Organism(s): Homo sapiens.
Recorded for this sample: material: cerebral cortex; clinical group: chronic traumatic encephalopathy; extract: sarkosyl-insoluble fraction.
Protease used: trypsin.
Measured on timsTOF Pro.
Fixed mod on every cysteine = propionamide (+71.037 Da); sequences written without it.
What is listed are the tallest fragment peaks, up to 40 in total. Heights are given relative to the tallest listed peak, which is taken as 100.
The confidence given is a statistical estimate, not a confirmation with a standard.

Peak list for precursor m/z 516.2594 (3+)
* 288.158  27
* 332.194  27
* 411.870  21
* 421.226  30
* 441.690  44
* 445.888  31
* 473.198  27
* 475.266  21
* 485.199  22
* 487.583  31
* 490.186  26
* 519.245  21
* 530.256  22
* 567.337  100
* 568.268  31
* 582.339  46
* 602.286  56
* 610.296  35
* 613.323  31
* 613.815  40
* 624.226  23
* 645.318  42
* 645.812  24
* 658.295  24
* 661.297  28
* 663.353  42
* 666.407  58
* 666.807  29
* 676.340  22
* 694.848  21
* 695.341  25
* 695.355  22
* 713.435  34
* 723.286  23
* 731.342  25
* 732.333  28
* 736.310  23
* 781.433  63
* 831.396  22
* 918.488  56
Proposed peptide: SAVSHM(ox)HDVGVVHR (0.90)
Theoretical neutral mass: 1545.7470 Da | Intensity explained: 27% | Cleavages seen: 6 of 13 | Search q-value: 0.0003 | Protein match: Ribosomal protein S6 kinase alpha-5 (RPS6KA5, O75582) | Position in protein: 530-543 | Organism: Homo sapiens | Observed mass: 1545.756 Da | Stretches of unproven order: S1-A2, S4-M6, G10-R14
Peaks accounted for:
567.337 y5
666.407 y6
781.433 y7
918.488 y8
645.318 y11++
694.848 y12++
695.355 y12++ M+1